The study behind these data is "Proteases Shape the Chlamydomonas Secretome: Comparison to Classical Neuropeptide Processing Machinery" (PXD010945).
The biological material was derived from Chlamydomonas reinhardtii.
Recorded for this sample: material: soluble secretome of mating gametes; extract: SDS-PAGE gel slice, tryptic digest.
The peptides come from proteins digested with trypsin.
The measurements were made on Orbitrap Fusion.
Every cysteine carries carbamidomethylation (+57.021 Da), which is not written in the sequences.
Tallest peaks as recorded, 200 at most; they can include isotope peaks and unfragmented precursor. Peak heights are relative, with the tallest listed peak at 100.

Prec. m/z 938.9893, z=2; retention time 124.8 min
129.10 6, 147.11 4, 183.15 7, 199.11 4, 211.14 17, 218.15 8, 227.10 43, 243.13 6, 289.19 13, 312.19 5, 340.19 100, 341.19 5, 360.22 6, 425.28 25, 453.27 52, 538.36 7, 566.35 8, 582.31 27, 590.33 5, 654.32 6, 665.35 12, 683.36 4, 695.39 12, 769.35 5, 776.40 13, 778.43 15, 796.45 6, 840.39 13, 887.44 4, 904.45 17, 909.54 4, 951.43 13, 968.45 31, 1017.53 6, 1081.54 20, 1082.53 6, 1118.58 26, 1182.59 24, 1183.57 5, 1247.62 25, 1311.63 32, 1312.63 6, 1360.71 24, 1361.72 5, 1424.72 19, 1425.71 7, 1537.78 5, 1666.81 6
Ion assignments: 147.11: y1+ +K; 218.15: y2+ +A; 289.19: y3+ +A; 360.22: y4+ +A; 654.32: y6+ +M(+15.99)F; 769.35: y7+ +D; 840.39: y8+ +A; 968.45: y9+ +Q; 1081.54: y10+ +I; 1182.59: y11+ +T; 1311.63: y12+ +E; 1424.72: y13+ +L; 1537.78: y14+ +L; 1666.81: y15+ +E; 211.14: b2+ +IP; 340.19: b3+ +E; 453.27: b4+ +L; 566.35: b5+ +L; 695.39: b6+ +E; 796.45: b7+ +T; 909.54: b8+ +I; 129.10: y1-H2O+; 590.33: y6-CH4SO+; 776.40: y8-CH4SO+; 904.45: y9-CH4SO+; 951.43: y9-NH3+; 1017.53: y10-CH4SO+; 1118.58: y11-CH4SO+; 1247.62: y12-CH4SO+; 1360.71: y13-CH4SO+; 778.43: b7-H2O+; 183.15: a2+; 312.19: a3+; 425.28: a4+; 538.36: a5+; 199.11: int. PE-CO; 227.10: int. PE; 243.13: int. EL; 582.31: int. PELLE; 683.36: int. PELLET; 341.19: b3+ isotope; 1312.63: y12+ isotope; 1361.72: y13-CH4SO+ isotope; 1425.71: y13+ isotope
Best hit: IPELLETIQADM(+15.99)FAAAK, 0.99
Molecular formula: C84H137N19O27S
Calculated monoisotopic mass: 1875.9652 Da
Mass error: -0.6 ppm
Explained intensity: 96%
Cleavages seen: 14 of 16
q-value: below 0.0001
Precursor neutral mass: 1875.964 Da